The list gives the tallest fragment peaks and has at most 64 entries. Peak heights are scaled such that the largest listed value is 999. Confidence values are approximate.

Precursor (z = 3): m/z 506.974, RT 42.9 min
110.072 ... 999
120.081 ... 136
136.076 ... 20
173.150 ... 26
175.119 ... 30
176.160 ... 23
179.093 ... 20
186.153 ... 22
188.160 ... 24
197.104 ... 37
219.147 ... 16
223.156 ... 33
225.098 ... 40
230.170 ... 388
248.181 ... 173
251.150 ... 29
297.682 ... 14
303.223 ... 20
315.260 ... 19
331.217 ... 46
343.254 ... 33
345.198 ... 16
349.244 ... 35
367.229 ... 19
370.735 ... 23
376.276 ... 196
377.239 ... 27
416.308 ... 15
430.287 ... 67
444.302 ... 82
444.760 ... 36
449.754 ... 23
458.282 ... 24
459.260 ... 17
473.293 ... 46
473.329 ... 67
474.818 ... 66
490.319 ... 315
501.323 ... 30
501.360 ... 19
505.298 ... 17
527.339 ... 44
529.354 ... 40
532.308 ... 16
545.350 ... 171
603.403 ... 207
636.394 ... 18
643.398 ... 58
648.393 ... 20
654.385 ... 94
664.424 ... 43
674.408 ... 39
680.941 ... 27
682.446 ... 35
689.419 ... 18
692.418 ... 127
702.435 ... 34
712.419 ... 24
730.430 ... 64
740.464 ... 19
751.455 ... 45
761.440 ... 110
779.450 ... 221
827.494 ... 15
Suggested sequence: (tmt)-TLTFSHLNK(tmt)
How sure: 99%
Formula: C64[13C]8H117N15[15N]2O18; Backbone bonds with an ion: 8 of 8; Termini: one end was not made by the enzyme; Residues the ladder does not order: none
Fragment annotation:
imm. H 110.072
imm. F 120.081
internal-SH-28 197.104
internal-HL-28 223.156
internal-SH 225.098
cleaved tag 230.170
internal-HL 251.150
a(1) 303.223
b(1) 331.217
y(4)(2+) 370.735
y(1) 376.276
a(2) 416.308
b(2) 444.302
b(6)-18(2+) 449.754
y(2)-17 473.293
y(2) 490.319
b(3)-18 527.339
b(3) 545.350
y(3) 603.403
a(4) 664.424
b(4)-18 674.408
b(4) 692.418
y(4) 740.464
a(5) 751.455
b(5)-18 761.440
b(5) 779.450
y(5) 827.494

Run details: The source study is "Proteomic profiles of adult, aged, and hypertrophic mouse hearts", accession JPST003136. Taxonomy: Mus musculus. Conditions of this sample: strain: C57BL/6J; material: heart left ventricle. Proteins were proteolysed with trypsin. Instrument: Q Exactive; fragmentation: HCD.